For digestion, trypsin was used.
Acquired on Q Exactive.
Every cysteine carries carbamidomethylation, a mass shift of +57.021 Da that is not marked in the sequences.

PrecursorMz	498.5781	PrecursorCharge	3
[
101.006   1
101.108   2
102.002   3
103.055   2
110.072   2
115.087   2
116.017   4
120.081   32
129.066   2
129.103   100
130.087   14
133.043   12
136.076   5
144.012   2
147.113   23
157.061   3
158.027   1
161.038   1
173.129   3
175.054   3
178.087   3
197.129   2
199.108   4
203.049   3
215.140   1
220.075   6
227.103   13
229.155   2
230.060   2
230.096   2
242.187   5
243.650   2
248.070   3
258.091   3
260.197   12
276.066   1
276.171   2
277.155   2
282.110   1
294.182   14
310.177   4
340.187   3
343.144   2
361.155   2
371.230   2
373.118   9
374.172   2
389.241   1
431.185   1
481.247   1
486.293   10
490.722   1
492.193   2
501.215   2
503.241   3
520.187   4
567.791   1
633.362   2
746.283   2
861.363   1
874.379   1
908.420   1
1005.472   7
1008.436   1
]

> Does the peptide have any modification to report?
No, none.

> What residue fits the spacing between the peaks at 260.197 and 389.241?
Spacing 129.044 -> glutamate (E), residue mass 129.043.

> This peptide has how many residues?
A total of 12 residues.

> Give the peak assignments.
147.11,y1
260.20,y2
389.24,y3
486.29,y4
243.65,y4++
633.36,y5
908.42,y7
1005.47,y8
503.24,y8++
248.07,b2
361.16,b3
861.36,b7
431.19,b7++
1008.44,b8
129.10,y1-H2O
130.09,y1-NH3
242.19,y2-H2O
371.23,y3-H2O
230.06,b2-H2O
343.14,b3-H2O
133.04,a1
220.08,a2
340.19,int PEI
373.12,int PCD
374.17,int FPE
501.22,int KPCD
520.19,int PCDF
746.28,int PCDFPE
101.11,immonium K
120.08,immonium F

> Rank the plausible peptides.
CSLKPCDFPEIK
Certainty: 99%

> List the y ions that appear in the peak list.
y1, y2, y3, y4, y5, y7 and y8.